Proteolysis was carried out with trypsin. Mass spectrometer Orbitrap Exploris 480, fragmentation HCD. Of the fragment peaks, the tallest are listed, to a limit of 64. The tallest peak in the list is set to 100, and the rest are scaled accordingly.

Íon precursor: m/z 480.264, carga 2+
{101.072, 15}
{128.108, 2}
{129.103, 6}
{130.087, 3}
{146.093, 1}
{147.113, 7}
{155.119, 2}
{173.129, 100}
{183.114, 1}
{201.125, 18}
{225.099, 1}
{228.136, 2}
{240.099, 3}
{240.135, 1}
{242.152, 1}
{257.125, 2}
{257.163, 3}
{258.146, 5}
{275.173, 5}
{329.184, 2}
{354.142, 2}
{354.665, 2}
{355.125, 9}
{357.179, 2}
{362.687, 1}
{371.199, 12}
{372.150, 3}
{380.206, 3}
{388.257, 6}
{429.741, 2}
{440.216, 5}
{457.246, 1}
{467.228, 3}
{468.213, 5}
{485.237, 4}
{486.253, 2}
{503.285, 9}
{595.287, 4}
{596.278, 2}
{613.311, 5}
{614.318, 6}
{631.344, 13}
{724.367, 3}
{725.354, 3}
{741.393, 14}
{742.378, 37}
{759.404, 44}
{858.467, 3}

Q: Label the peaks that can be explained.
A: 147.11 y1 +K | 275.17 y2 +Q | 388.26 y3 +L | 503.29 y4 +D | 631.34 y5 +Q | 759.40 y6 +Q | 380.21 y6^2 | 858.47 y7 +V | 429.74 y7^2 | 201.13 b2 +TV | 329.18 b3 +Q | 457.25 b4 +Q | 129.10 y1-H2O | 130.09 y1-NH3 | 257.16 y2-H2O | 258.15 y2-NH3 | 614.32 y5-NH3 | 741.39 y6-H2O | 742.38 y6-NH3 | 371.20 y6-H2O^2 | 183.11 b2-H2O | 440.22 b4-NH3 | 173.13 a2 | 228.14 int. VQ | 242.15 int. LQ | 257.13 int. QQ | 357.18 int. QDL | 485.24 int. QQDL | 101.07 immonium Q

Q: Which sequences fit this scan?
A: TVQQDLQK [high, 99%]

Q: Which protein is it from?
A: Ferritin-related protein (DEACI_2402, A0A8S0WP70), residues 2 to 9.